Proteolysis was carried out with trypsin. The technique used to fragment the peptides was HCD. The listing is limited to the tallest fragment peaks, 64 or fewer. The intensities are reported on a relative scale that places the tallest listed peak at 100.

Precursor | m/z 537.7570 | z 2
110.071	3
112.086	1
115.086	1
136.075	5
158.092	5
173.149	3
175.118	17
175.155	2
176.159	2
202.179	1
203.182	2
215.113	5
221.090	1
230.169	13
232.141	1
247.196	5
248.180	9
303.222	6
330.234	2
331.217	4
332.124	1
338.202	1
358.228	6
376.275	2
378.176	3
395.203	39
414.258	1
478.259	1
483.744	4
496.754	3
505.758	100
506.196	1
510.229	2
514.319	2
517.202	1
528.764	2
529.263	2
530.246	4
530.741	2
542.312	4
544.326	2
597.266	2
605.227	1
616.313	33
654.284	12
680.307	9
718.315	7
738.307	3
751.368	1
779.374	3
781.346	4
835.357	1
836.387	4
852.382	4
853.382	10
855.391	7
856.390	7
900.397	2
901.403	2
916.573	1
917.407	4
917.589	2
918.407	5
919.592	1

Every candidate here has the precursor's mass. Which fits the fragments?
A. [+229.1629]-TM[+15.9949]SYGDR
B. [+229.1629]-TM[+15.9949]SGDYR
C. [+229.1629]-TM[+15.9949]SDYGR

It is C, [+229.1629]-TM[+15.9949]SDYGR. Matched b and y ion counts: 6 for A, 6 for B and 9 for C.

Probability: 0.99
Peak identities: 112.086 imm. R-17 | 136.075 imm. Y | 158.092 y1-17 | 175.118 y1 | 215.113 y2-17 | 230.169 intact tag | 232.141 y2 | 303.222 a1 | 331.217 b1 | 378.176 y3-17 | 395.203 y3 | 478.259 b2 | 505.758 prec-64^2 | 510.229 y4 | 597.266 y5 | 616.313 b4-64 | 680.307 b4 | 779.374 b5-64 | 900.397 b6 | 901.403 b6 isotope